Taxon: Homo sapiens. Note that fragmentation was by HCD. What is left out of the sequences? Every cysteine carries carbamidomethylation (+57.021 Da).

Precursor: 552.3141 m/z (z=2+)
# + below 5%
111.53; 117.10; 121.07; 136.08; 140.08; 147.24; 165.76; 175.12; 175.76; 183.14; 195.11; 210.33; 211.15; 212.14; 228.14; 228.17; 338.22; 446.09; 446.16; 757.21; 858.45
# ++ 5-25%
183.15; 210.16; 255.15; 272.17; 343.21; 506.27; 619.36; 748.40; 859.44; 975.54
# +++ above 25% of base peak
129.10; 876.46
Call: KVQELYAPR
Confidence: 0.99
Mods: none | Molecular formula: C50H82N14O14 | Error: +0.1 ppm | Share of listed intensity explained: 54% | Bond coverage: 8 of 8 | Protein: NBPF family member NBPF3 (NBPF3, Q9H094) | Protein's organism: Homo sapiens | Order not fixed by the main ion series: none
Fragment matches: 876.46 (y7), 748.40 (y6), 506.27 (y4), 975.54 (y8), 619.36 (y5), 343.21 (y3), 255.15 (y2-NH3), 272.17 (y2), 859.44 (y7-NH3), 210.16 (b2-H2O), 136.08 (immonium Y), 338.22 (b3-H2O), 175.12 (y1), 228.17 (b2), 858.45 (y7-H2O), 228.14 (int. VQ), 211.15 (b2-NH3)